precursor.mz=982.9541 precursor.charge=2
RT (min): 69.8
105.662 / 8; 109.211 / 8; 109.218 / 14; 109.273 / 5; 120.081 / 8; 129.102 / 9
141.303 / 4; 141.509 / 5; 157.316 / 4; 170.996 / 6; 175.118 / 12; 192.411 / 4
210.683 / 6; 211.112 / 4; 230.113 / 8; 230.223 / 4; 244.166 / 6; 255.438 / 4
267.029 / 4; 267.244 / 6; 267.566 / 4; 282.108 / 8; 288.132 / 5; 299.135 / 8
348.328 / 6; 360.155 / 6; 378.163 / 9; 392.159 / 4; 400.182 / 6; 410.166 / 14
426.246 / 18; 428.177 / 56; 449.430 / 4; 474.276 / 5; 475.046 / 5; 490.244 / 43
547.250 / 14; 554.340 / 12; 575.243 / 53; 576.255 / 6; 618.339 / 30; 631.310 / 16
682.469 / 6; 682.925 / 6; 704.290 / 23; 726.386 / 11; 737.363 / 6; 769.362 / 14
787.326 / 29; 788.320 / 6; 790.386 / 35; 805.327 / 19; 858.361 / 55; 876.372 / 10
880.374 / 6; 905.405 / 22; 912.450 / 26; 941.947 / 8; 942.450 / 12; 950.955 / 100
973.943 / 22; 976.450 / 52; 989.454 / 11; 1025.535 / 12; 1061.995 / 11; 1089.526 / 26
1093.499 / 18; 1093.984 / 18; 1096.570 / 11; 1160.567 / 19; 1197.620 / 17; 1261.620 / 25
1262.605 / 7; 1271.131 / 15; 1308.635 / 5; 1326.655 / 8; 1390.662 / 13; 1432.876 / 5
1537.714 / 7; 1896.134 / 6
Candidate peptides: {"[Gln->pyro-Glu]-QSTQFETAIADGDKPAM[Oxidation]R": "secure"}
Mods: cyclisation to pyroglutamate on the N-terminus and oxidation on M17; Elemental formula: C82H129N23O31S; Calculated monoisotopic mass: 1963.8946 Da; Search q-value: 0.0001; Measured neutral mass: 1963.894 Da; Residues whose order the peaks leave open: Q1-Q4, G12-D13, P15-M17
Fragment matches: y1 (175.118); y4 (490.244); y5 (618.339); y7 (790.386); y8 (905.405); y9 (976.450); y10 (1089.526); y11 (1160.567); y12 (1261.620); y12(2+) (631.310); y13 (1390.662); y14 (1537.714); y14(2+) (769.362); b4 (428.177); b5 (575.243); b6 (704.290); b7 (805.327); b8 (876.372); b9 (989.454); y4-CH4SO (426.246); y5-CH4SO (554.340); y7-CH4SO (726.386); y9-CH4SO (912.450); y10-CH4SO (1025.535); y11-CH4SO (1096.570); y12-CH4SO (1197.620); y13-CH4SO (1326.655); y14-CH4SO(2+) (737.363); b3-H2O (282.108); b4-H2O (410.166); b7-H2O (787.326); b7-NH3 (788.320); b8-H2O (858.361); a4 (400.182); a5 (547.250); p-CH4SO(2+) (950.955); p-H2O(2+) (973.943); internal TQ (230.113); internal FET-H2O (360.155); internal FET (378.163); F immonium (120.081)

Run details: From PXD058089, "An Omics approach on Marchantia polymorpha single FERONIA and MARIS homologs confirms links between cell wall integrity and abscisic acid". Sample: Marchantia polymorpha. The sample: run type: fraction series; material: thallus with rhizoids; pooled conditions: Tak-1, Tak-2, Mpfer-1, Mpmri-1; extract: strong cation exchange fractionation; fraction: SCX fraction 6. The proteins had been digested by trypsin. Fragment spectra were generated by HCD and measured on Q Exactive Plus.